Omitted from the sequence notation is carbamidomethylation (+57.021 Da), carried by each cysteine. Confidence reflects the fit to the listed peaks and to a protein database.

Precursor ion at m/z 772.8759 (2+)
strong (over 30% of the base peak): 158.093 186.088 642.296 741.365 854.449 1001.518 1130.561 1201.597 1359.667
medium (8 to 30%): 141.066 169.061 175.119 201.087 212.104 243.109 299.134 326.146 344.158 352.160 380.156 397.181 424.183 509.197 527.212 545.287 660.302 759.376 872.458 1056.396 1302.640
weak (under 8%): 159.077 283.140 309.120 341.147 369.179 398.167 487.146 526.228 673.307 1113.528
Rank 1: NAGTAEFLVD[Dehydrated]QQNR [90%]
Modified residues: dehydration on D10
Formula: C65H101N21O23
Theoretical neutral mass: 1543.7379 Da
Share of listed intensity explained: 80%
Cleavages seen: 9 of 13
Source protein: Pyruvate carboxylase (SMACR_05967, A0A8S8ZUM7)
Protein's organism: Sordaria macrospora
Neutral mass: 1543.737 Da
Peak identities:
- internal GT-H2O, 141.066
- a2, 158.093
- internal GT, 159.077
- b2-NH3, 169.061
- y1, 175.119
- b2, 186.088
- internal AE, 201.087
- b3, 243.109
- b4-H2O, 326.146
- b4, 344.158
- b5-H2O, 397.181
- b5-NH3, 398.167
- b6-H2O, 526.228
- b6-NH3, 527.212
- y5, 642.296
- y6, 741.365
- y7, 854.449
- y8, 1001.518
- y9-NH3, 1113.528
- y9, 1130.561
- y10, 1201.597
- y11, 1302.640
- y12, 1359.667

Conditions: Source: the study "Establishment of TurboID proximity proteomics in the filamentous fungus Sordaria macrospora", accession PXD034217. Sample origin: Sordaria macrospora. Sample conditions: material: mycelium; medium: Sordaria Westergaard's medium with 50 nM biotin and 40 mg/L arginine; time: 4 days growth; treatment: biotin boost 10 µM, 30 min; extract: biotin affinity purification (Strep-Tactin). Digest: trypsin. Which instrument? Q Exactive HF. Processing: isotope clusters collapsed and converted to charge 1; other peaks left as measured.